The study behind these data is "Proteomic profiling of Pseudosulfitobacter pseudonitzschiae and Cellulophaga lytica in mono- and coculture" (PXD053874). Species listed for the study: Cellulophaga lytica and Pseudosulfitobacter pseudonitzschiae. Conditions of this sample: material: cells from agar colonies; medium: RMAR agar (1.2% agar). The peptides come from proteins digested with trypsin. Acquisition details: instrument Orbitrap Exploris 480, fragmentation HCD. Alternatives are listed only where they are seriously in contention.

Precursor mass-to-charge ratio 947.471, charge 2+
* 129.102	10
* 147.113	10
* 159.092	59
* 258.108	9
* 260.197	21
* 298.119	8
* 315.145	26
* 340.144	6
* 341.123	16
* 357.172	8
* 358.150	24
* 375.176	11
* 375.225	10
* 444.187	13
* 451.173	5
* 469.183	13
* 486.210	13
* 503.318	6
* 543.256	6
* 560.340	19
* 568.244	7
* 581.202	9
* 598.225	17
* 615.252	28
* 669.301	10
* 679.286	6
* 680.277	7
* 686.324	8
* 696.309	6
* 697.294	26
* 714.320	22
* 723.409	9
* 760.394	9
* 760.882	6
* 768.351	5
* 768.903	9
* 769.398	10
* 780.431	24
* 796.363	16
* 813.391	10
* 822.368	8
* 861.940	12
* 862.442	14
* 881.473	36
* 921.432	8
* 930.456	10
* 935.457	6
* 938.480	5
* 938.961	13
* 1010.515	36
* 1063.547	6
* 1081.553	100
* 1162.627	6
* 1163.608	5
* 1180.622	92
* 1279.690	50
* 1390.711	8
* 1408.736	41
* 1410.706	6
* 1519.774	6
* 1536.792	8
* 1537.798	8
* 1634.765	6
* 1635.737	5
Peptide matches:
1. GNWQEVVAETGYGKDLK (0.99)
Modified residues: none; Monoisotopic mass: 1892.9268 Da; Explained intensity: 86%; Cleavages seen: 15 of 16; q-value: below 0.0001; From protein: Glucose-methanol-choline oxidoreductase (Celly_1667, F0RAT5); Protein positions: 399-415; Species: Cellulophaga lytica; Residues whose order the peaks leave open: G1-N2
Ions assigned: y1 +K = 147.11, y2 +L = 260.20, y3 +D = 375.23, y4 +K = 503.32, y5 +G = 560.34, y6 +Y = 723.41, y7 +G = 780.43, y8 +T = 881.47, y9 +E = 1010.52, y10 +A = 1081.55, y11 +V = 1180.62, y12 +V = 1279.69, y13 +E = 1408.74, y14 +Q = 1536.79, y14^2+ = 768.90, y15^2+ +W = 861.94, b3 +GNW = 358.15, b4 +Q = 486.21, b5 +E = 615.25, b6 +V = 714.32, b7 +V = 813.39, y1-H2O = 129.10, y10-H2O = 1063.55, y13-H2O = 1390.71, y14-NH3 = 1519.77, y14-NH3^2+ = 760.39, b3-H2O = 340.14, b3-NH3 = 341.12, b4-NH3 = 469.18, b5-NH3 = 598.23, b6-H2O = 696.31, b6-NH3 = 697.29, b7-NH3 = 796.36, a6 = 686.32, precursor-NH3^2+ = 938.96, QE internal = 258.11, WQ internal = 315.15, WQE internal = 444.19, WQEV internal = 543.26, imm. W = 159.09, y14^2+ isotope = 769.40, y15^2+ isotope = 862.44, y14 isotope = 1537.80